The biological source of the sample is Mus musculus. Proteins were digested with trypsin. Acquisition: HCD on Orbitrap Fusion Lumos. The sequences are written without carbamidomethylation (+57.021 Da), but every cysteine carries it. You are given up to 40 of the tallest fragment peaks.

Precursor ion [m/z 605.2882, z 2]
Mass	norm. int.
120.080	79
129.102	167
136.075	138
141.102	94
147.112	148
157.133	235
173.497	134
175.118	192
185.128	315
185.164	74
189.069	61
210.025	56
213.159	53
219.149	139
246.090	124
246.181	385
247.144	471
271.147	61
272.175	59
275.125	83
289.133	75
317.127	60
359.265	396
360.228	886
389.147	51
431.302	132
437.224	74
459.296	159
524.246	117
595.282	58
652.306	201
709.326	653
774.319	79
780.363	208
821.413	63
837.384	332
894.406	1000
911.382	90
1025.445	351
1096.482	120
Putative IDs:
* LAMGGAGGASFDR: secure, 99%
Mods: none | Chemical formula: C50H80N16O17S | Share of listed intensity explained: 50% | Bond coverage: 10 of 12 | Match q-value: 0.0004 | Protein's organism: Mus musculus | Termini: one end was not made by the enzyme | Order not shown by the fragments: S10-D12
Ion assignments:
* 120.080 = immonium F
* 157.133 = a2
* 175.118 = y1
* 185.128 = b2
* 189.069 = internal MG
* 246.090 = internal MGG
* 317.127 = internal AMGG
* 524.246 = y4
* 595.282 = y5
* 652.306 = y6
* 709.326 = y7
* 780.363 = y8
* 837.384 = y9
* 894.406 = y10
* 1025.445 = y11
* 1096.482 = y12